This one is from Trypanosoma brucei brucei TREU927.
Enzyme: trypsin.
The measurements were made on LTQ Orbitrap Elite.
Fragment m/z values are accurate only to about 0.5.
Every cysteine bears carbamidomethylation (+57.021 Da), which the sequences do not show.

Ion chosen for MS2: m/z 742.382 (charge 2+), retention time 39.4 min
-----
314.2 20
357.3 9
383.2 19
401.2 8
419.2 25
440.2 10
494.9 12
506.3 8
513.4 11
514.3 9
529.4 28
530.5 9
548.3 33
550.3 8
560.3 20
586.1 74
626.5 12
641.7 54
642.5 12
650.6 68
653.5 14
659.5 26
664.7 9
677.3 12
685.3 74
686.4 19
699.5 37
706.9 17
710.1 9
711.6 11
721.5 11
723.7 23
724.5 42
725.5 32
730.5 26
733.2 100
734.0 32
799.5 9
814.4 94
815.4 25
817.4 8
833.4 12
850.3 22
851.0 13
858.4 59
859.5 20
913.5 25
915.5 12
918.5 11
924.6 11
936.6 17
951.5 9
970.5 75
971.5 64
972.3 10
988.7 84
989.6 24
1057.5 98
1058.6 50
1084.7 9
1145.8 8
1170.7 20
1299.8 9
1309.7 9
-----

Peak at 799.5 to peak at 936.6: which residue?
Observed difference: 137.1. Matching residue: histidine (H). Residue mass: 137.1.

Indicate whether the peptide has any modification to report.
No, none.

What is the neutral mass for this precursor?
The expression (m/z − 1.00728) × 2 evaluates to 1482.749 Da.

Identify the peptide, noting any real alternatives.
ALELSGVEHEMLR
Conf.: 99%
Close rivals: none close

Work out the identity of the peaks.
precursor-18(2+) = 733.2; y9 = 1057.5; y6 = 814.4; y8 = 970.5; y10(2+) = 586.1; y5 = 685.3; y11(2+) = 650.6; y9 M+1 = 1058.6; y4 = 548.3; y9(2+) = 529.4; y7 = 913.5; y3 = 419.2; y6 M+1 = 815.4; b3 = 314.2; y10 = 1170.7; y5 M+1 = 686.4; b9 = 936.6; y12(2+) = 706.9; b9-18 = 918.5; b5 = 514.3; b8 = 799.5; b12 = 1309.7; y3-18 = 401.2

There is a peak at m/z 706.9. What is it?
It is y12(2+) at m/z 706.9: the last 12 residues (LELSGVEHEMLR), charge 2+.